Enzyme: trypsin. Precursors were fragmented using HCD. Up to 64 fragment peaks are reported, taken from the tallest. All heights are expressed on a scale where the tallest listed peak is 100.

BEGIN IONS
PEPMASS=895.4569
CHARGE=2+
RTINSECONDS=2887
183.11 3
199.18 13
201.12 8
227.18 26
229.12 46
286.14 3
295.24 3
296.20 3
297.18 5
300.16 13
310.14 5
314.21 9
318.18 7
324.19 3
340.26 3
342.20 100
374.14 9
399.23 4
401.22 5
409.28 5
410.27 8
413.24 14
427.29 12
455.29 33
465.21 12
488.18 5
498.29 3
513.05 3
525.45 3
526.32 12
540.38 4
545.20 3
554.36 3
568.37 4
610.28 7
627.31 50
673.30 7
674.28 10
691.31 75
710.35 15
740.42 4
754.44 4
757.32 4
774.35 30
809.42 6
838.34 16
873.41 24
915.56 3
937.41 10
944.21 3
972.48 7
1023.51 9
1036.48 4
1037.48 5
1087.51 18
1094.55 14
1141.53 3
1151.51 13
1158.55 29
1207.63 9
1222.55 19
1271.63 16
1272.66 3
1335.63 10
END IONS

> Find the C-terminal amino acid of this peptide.
The residue is lysine (K).

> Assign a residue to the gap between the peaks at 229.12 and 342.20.
Delta = 113.08; match: leucine or isoleucine (L/I) (residue mass 113.08).

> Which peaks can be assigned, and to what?
LL-CO internal: 199.18
a2+: 201.12
LL internal: 227.18
b2+: 229.12
ADV internal: 286.14
LAD internal: 300.16
a3+: 314.21
y3+: 318.18
b3-H2O+: 324.19
LLL internal: 340.26
b3+: 342.20
M[+15.9949]PE internal: 374.14
LADV internal: 399.23
y4-CH4SO+: 401.22
LLAD internal: 413.24
a4+: 427.29
b4+: 455.29
y4+: 465.21
PEM[+15.9949]N internal: 488.18
a5+: 540.38
PEM[+15.9949]NG internal: 545.20
b5+: 568.37
y6-CH4SO+: 627.31
y6-H2O+: 673.30
y6-NH3+: 674.28
y6+: 691.31
b7+: 754.44
y7-CH4SO+: 774.35
y7+: 838.34
y8-CH4SO+: 873.41
y8+: 937.41
y9-CH4SO+: 972.48
y9+: 1036.48
y9+ isotope: 1037.48
y10-CH4SO+: 1087.51
y10+: 1151.51
y11-CH4SO+: 1158.55
y11+: 1222.55
y12-CH4SO+: 1271.63
y12+: 1335.63

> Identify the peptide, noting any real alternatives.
{"IDLLLADVVM[+15.9949]PEM[+15.9949]NGK": 0.99}